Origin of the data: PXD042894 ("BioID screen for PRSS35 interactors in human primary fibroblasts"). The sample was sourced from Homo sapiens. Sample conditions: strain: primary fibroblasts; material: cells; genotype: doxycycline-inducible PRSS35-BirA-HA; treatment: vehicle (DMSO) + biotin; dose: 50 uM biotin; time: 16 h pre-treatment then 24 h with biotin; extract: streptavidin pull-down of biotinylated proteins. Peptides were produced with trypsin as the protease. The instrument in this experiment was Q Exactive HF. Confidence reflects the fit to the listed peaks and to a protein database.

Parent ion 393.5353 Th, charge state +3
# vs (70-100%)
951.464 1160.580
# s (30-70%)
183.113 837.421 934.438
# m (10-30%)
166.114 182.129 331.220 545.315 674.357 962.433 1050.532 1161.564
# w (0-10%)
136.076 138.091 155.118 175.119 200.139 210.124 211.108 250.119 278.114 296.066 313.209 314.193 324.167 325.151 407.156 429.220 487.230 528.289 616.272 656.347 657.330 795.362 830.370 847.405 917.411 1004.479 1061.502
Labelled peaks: 136.076 [imm Y]; 166.114 [y2(2+)]; 175.119 [y1]; 200.139 [a2]; 210.124 [b2-H2O]; 211.108 [b2-NH3]; 250.119 [NY-CO internal]; 278.114 [NY internal]; 313.209 [y2-H2O]; 314.193 [y2-NH3]; 324.167 [b3-H2O]; 325.151 [b3-NH3]; 331.220 [y2]; 407.156 [NYE internal]; 429.220 [y3-NH3]; 487.230 [b4-H2O]; 528.289 [y4-NH3]; 545.315 [y4]; 616.272 [b5-H2O]; 656.347 [y5-H2O]; 657.330 [y5-NH3]; 674.357 [y5]; 830.370 [b7-H2O]; 837.421 [y6]; 934.438 [y7-NH3]; 951.464 [y7]; 1004.479 [b8]; 1050.532 [y8]
Best hit: QVNYEVDRR [99%]
Calculated mass: 1177.5840 Da | Share of listed intensity explained: 61% | Protein's organism: Homo sapiens | Measured neutral mass: 1177.584 Da | Stretches of unproven order: V6-D7